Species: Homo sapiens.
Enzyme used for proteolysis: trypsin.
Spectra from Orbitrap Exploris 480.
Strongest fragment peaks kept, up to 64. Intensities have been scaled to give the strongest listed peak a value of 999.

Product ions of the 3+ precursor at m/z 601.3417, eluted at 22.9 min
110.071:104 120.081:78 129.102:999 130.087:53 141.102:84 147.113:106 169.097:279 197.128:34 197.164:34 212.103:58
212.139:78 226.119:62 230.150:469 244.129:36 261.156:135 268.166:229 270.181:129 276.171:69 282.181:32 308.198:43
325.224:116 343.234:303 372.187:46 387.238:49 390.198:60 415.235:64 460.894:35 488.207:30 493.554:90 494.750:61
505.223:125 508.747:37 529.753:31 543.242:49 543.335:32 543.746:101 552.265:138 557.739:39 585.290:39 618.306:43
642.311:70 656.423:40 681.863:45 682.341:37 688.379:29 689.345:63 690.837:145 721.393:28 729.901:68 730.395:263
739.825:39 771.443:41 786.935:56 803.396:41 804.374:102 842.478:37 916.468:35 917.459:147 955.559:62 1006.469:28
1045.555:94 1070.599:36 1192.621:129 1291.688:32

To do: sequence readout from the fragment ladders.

Precursor at m/z 601.3417 and 3+, hence neutral mass 1801.003 Da.

We read the y series from the C-terminus, starting from water plus a proton (19.018):
y1 147.113: +128.095 = K
y2 261.156: +114.043 = N
y3 390.198: +129.042 = E
y4 505.223: +115.025 = perhaps D
y5 618.306: +113.083 = L/I
y6 689.345: +71.039 = A
y7 804.374: +115.029 = D
y8 917.459: +113.085 = L/I
y9 1045.555: +128.096 = K
y10 1192.621: +147.066 = F
y11 1291.688: +99.067 = V
Going from the last y ion to the whole peptide (MH+): 510.32 = an open gap

The b series goes from the N-terminus, and its starting value is a proton (1.007):
b2 230.150: +229.143 = possibly K + T (order not shown)
b3 343.234: +113.084 = L/I

Given the precursor mass, the b ion at 343.234 and the y ion at 1291.688 break bonds that are 168.10 apart: possibly A + P (order not shown)

The steps fix <229.143>L<168.10>VFKLDAL<115.025>ENK, where a mass stands for residues that they leave open. L stands for leucine or isoleucine, which have the same mass.

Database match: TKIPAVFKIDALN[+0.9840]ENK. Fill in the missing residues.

The gap of 229.143 is TK, calculated 229.143.
The gap of 168.10 is PA, calculated 168.090.
The gap of 115.025 is N[+0.9840], calculated 115.027.
Its calculated mass is 1800.999 Da, and the precursor gives 1801.003.

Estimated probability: 99%
Fragment annotation:
ion	m/z
y1-H2O	129.102
b2	230.150
b3	343.234
int PA	169.097
y13 2+	730.395
int PAV	268.166
y8	917.459
y2	261.156
y10	1192.621
y4	505.223
b3-H2O	325.224
y1	147.113
y7	804.374
y9	1045.555
int PA-CO	141.102
immonium F	120.081
b2-H2O	212.139
int FK	276.171
int PAVF	415.235
y6	689.345
y3	390.198
y14 2+	786.935
y1-NH3	130.087
y3-H2O	372.187
y12 2+	681.863
y5	618.306
y2-NH3	244.129
int IPA	282.181
y11	1291.688
y13-H2O 2+	721.393